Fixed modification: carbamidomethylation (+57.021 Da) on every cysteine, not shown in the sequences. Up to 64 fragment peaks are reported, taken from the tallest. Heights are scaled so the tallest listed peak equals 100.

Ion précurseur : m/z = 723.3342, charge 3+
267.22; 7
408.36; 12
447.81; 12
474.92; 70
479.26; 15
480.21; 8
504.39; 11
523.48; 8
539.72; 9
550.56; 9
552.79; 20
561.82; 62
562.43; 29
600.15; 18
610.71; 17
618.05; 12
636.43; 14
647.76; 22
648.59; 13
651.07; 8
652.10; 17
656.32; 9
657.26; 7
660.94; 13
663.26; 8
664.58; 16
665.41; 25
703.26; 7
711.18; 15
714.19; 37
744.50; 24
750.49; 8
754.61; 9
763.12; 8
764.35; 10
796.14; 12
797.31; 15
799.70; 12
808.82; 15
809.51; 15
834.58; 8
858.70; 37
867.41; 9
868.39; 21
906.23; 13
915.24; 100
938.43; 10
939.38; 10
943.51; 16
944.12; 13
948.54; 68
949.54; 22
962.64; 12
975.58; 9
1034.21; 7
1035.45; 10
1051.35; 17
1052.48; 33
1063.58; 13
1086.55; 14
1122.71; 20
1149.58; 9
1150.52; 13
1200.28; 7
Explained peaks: b9-H3PO4++ (447.81) | y9++ (474.92) | b10-H3PO4++ (504.39) | b11-H3PO4++ (561.82) | y6 (636.43) | b13-H3PO4++ (660.94) | b6-H2O or y19+++ (663.26) | y14++ (744.50) | y7 (750.49) | y15++ (808.82) | y8-NH3 (834.58) | y16++ (858.70) | y17++ (915.24) | y18++ (943.51) | y9 (948.54) | y9 13C (949.54) | b19-H3PO4++ (962.64) | y10 (1063.58)
Best candidate: T(ph)TGLVESSHLDPTNPYSAAK, moderate, 70% / TT(ph)GLVESSHLDPTNPYSAAK, very weak, 30%
The peaks do not settle the modification site.

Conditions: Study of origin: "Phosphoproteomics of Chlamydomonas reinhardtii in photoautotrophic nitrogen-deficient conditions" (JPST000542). Phosphopeptide-enriched digests of Chlamydomonas cells analysed by LC-MS/MS on an LTQ Orbitrap. Conditions of this sample: organism: Chlamydomonas reinhardtii; material: cells; genotype: wild type; medium: photoautotrophic, nitrogen-deficient, air with 5% CO2. Protease: trypsin. Acquisition was done on LTQ Orbitrap. Fragment masses are of low resolution, good to about 0.5 m/z.